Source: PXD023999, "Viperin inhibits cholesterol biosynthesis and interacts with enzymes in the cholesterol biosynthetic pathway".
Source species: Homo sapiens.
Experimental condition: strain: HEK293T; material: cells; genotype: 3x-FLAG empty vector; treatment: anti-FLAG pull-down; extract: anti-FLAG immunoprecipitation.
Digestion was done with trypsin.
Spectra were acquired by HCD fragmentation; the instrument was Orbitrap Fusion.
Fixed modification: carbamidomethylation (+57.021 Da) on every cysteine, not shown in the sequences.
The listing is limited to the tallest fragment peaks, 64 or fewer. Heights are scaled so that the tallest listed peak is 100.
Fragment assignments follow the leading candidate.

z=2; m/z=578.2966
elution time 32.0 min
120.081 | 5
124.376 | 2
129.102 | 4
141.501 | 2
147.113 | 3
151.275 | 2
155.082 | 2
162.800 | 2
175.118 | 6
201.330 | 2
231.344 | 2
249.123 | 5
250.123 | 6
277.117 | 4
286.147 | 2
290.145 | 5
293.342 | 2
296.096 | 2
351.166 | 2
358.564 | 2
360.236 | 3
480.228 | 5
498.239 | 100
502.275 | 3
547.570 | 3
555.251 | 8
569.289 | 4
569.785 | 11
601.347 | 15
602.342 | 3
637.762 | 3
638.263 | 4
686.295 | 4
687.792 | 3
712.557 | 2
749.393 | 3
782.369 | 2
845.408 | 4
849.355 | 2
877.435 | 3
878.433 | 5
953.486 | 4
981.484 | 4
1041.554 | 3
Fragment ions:
m/z 601.35: y7
m/z 569.79: prec-NH3++
m/z 555.25: b5
m/z 175.12: y1
m/z 845.41: y9
m/z 981.48: b11
m/z 569.29: prec-H2O++
m/z 502.28: y6
m/z 782.37: b8
m/z 155.08: b2
m/z 286.15: y3-NH3
Candidate peptides: {"PGREDVGAAGAR": "99%"}
Modified residues: none
Chemical formula: C46H78N18O17
Monoisotopic mass: 1154.5792 Da
Precursor error: -0.5 ppm
Matched intensity: 23%
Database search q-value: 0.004
Protein match: Retinitis pigmentosa 9 protein (RP9, Q8TA86)
Location: 5-16
Protein's organism: Homo sapiens
Measured neutral mass: 1154.579 Da
Residues whose order the peaks leave open: P1-G2, E4-D5, G7-A8, A9-A11